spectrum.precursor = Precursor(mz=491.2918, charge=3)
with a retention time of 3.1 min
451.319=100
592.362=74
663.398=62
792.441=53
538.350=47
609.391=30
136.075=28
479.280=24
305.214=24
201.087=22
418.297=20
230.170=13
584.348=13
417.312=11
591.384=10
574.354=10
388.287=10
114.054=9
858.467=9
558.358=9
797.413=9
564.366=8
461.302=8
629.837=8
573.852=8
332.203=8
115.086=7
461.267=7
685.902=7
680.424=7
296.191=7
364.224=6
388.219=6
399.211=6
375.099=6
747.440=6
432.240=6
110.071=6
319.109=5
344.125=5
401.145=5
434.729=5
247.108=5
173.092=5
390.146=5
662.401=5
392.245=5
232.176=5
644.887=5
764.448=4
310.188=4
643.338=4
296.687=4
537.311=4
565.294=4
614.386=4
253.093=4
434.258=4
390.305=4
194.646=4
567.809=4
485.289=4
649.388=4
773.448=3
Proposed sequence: (+304.21)-SSLAEAASK(+304.21) - 99%
Modified residues: a TMTpro tag on the N-terminus and a TMTpro tag on K9
Elemental formula: C51[13C]14H112N12[15N]4O21
Monoisotopic mass: 1470.8539 Da
Precursor mass error: -0.2 ppm
Explained intensity: 64%
Neutral mass: 1470.854 Da
Peptide ends: one end was not made by the enzyme
Order not shown by the fragments: none
Ions assigned: 451.319 [y1 +K(+304.21)], 538.350 [y2 +S], 609.391 [y3 +A], 680.424 [y4 +A], 392.245 [b1 +(+304.21)-S], 479.280 [b2 +S], 592.362 [b3 +L], 663.398 [b4 +A], 792.441 [b5 +E], 591.384 [y3-H2O], 296.191 [y3-H2O++], 296.687 [y3-NH3++], 332.203 [y4-NH3++], 432.240 [y6-NH3++], 461.267 [b2-H2O], 574.354 [b3-H2O], 564.366 [a3], 764.448 [a5], 485.289 [prec-H2O+++], 173.092 [internal AE-CO], 201.087 [internal AE], 305.214 [whole tag]

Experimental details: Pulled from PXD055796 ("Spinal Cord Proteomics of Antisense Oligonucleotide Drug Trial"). Material from Homo sapiens was analysed. Conditions of this sample: run type: fraction series; material: spinal cord tissue; extract: high-pH reversed-phase peptide fraction; fraction: 86. The protein sample was treated with trypsin for digestion. Fragment spectra were generated by HCD and measured on Orbitrap Astral.